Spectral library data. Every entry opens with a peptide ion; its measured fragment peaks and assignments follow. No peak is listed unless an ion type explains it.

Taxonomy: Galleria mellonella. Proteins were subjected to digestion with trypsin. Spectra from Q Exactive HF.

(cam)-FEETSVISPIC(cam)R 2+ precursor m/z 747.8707
201.125 [3%] [IS internal]
211.146 [6%] [PI internal]
306.146 [94%] [a2]
316.128 [5%] [b2-H2O]
318.125 [13%] [y2-NH3]
334.141 [83%] [b2]
463.183 [51%] [b3]
528.260 [15%] [y4-NH3]
545.290 [46%] [y4]
546.219 [10%] [b4-H2O]
564.231 [16%] [b4]
632.320 [76%] [y5]
633.247 [14%] [b5-H2O]
732.328 [12%] [b6-H2O]
745.403 [100%] [y6]
844.474 [37%] [y7]
931.505 [59%] [y8]
1032.554 [78%] [y9]
1143.587 [13%] [y10-H2O]
1161.596 [92%] [y10]
1272.621 [10%] [y11-H2O]
1290.638 [24%] [y11]
Reliability: 0.90

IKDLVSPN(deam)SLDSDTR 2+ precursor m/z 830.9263
201.125 [7%] [SL internal]
213.161 [2%] [LV internal]
229.119 [15%] [DL internal]
242.187 [12%] [b2]
244.130 [10%] [KD internal]
259.140 [4%] [y2-NH3]
276.167 [100%] [y2]
328.188 [13%] [DLV internal]
339.204 [7%] [b3-H2O]
357.214 [42%] [b3]
415.218 [6%] [DLVS internal]
442.302 [10%] [a4]
456.283 [22%] [KDLV internal]
470.297 [15%] [b4]
478.225 [34%] [y4]
541.373 [15%] [a5]
569.364 [13%] [b5]
656.403 [15%] [b6]
774.381 [9%] [y14++]
793.371 [74%] [y7]
891.371 [11%] [y8-NH3]
908.398 [75%] [y8]
987.438 [11%] [y9-H2O]
988.428 [9%] [y9-NH3]
1005.451 [93%] [y9]
1074.479 [8%] [y10-H2O]
1092.484 [78%] [y10]
1173.533 [6%] [y11-H2O]
1191.553 [43%] [y11]
1304.635 [17%] [y12]
1419.669 [41%] [y13]
Reliability: 0.99